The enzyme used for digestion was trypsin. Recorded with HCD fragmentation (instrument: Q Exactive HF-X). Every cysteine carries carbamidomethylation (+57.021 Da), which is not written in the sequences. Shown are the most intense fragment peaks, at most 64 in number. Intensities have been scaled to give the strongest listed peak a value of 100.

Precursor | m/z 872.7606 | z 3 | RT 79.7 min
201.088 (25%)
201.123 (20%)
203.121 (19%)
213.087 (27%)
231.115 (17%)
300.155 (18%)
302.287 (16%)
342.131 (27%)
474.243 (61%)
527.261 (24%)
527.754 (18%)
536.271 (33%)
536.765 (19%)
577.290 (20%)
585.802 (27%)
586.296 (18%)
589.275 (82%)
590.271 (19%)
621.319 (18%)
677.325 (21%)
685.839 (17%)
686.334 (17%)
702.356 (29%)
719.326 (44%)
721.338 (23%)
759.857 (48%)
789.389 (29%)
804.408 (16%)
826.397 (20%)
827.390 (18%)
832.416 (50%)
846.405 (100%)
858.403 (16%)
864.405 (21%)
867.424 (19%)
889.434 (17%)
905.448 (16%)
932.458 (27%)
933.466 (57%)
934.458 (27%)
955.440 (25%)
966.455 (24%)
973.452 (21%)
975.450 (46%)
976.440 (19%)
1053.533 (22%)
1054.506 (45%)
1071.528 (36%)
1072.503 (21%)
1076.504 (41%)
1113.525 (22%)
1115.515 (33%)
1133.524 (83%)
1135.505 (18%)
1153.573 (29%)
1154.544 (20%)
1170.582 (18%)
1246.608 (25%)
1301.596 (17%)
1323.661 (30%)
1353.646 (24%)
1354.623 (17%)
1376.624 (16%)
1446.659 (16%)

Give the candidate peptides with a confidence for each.
QPEHVFSFVVAELGTEGSIDGNQR
Confidence: confident, 99%

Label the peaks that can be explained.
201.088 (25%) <AE internal>
201.123 (20%) <SI internal>
203.121 (19%) <?>
213.087 (27%) <?>
231.115 (17%) <?>
300.155 (18%) <VAE internal>
302.287 (16%) <?>
342.131 (27%) <?>
474.243 (61%) <y4>
527.261 (24%) <b9-H2O^2>
527.754 (18%) <b9-NH3^2>
536.271 (33%) <b9^2>
536.765 (19%) <?>
577.290 (20%) <b10-NH3^2>
585.802 (27%) <b10^2>
586.296 (18%) <?>
589.275 (82%) <y5>
590.271 (19%) <?>
621.319 (18%) <b11^2>
677.325 (21%) <b12-NH3^2>
685.839 (17%) <b12^2>
686.334 (17%) <b12^2+i>
702.356 (29%) <y6>
719.326 (44%) <?>
721.338 (23%) <b6-NH3>
759.857 (48%) <?>
789.389 (29%) <y7>
804.408 (16%) <?>
826.397 (20%) <?>
827.390 (18%) <?>
832.416 (50%) <?>
846.405 (100%) <y8>
858.403 (16%) <?>
864.405 (21%) <?>
867.424 (19%) <?>
889.434 (17%) <?>
905.448 (16%) <b17-H2O^2>
932.458 (27%) <?>
933.466 (57%) <?>
934.458 (27%) <?>
955.440 (25%) <b8-NH3>
966.455 (24%) <?>
973.452 (21%) <?>
975.450 (46%) <y9>
976.440 (19%) <?>
1053.533 (22%) <b9-H2O>
1054.506 (45%) <b9-NH3>
1071.528 (36%) <b9>
1072.503 (21%) <?>
1076.504 (41%) <y10>
1113.525 (22%) <?>
1115.515 (33%) <y11-H2O>
1133.524 (83%) <y11>
1135.505 (18%) <?>
1153.573 (29%) <b10-NH3>
1154.544 (20%) <?>
1170.582 (18%) <b10>
1246.608 (25%) <y12>
1301.596 (17%) <?>
1323.661 (30%) <?>
1353.646 (24%) <b12-NH3>
1354.623 (17%) <?>
1376.624 (16%) <?>
1446.659 (16%) <?>

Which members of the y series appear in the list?
y4, y5, y6, y7, y8, y9, y10, y11 and y12.